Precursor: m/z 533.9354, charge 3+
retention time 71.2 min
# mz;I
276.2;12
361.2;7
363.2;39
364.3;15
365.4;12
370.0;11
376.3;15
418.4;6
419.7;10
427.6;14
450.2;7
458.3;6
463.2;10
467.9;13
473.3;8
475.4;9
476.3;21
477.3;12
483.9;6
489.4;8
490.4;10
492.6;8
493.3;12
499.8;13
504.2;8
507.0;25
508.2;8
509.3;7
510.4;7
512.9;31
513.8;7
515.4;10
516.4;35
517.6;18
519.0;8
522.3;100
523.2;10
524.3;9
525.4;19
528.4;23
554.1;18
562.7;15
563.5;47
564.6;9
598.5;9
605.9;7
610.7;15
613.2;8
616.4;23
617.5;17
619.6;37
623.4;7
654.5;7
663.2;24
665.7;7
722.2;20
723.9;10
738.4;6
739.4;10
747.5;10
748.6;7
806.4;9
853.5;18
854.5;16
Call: [TMT6plex]-ITATMDDM[Oxidation]LSTR
Assignment confidence: near certain, 99%
Protein match: AT-rich interactive domain-containing protein 1A (ARID1A, O14497) | Residues: 1907-1918 | Protein's organism: Homo sapiens | Measured neutral mass: 1598.784 Da | Order not shown by the fragments: I1-A3, T11-R12
Peak labels: y2 276.2 | y3 363.2 | y4 476.3 | y5 623.4 | y6 738.4 | y6++ 370.0 | y7 853.5 | y7++ 427.6 | b3 515.4 | b4 616.4 | b5 747.5 | b7++ 489.4 | b8++ 562.7 | b9++ 619.6 | b10++ 663.2 | y4-H2O 458.3 | b4-H2O 598.5

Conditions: Sample species: Homo sapiens. Proteins were proteolysed with trypsin. Tandem mass spectra were obtained on Orbitrap Fusion Lumos by means of CID fragmentation. Low-resolution MS/MS; allow 0.5 m/z on fragment masses.